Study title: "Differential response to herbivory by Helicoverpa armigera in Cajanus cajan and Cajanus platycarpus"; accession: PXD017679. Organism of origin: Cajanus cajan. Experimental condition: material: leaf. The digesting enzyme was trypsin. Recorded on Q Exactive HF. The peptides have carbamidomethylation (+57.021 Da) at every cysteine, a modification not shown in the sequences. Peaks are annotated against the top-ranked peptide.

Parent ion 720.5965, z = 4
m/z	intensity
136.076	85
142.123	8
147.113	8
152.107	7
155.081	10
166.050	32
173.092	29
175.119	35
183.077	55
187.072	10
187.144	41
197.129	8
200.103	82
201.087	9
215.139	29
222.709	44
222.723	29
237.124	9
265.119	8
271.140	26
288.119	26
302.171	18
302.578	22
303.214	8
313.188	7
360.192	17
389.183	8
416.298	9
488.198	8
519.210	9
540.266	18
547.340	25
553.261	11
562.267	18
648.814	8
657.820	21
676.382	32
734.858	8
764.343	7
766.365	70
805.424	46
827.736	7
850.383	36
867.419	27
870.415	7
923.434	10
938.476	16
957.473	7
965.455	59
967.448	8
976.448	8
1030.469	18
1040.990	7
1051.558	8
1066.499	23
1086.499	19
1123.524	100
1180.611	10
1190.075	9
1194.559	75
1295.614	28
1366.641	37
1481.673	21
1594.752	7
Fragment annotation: 175.12 y1, 303.21 y2, 416.30 y3, 547.34 y4, 676.38 y5, 805.42 y6, 965.46 y7, 1066.50 y8, 1123.52 y9, 562.27 y9++, 1194.56 y10, 1295.61 y11, 1366.64 y12, 1481.67 y13, 1594.75 y14, 976.45 y17++, 1190.08 y21++, 870.42 y23+++, 200.10 b2, 271.14 b3, 967.45 y17-H2O++, 183.08 b2-NH3, 155.08 int AT-H2O, 173.09 int AT, 187.07 int GE, 201.09 int AE, 288.12 int ETG, 136.08 imm(Y)
Leading candidate: AQAETGEIKGHYLN(deam)ATAGTCEEMIKR - probable
Theoretical neutral mass: 2878.3589 Da
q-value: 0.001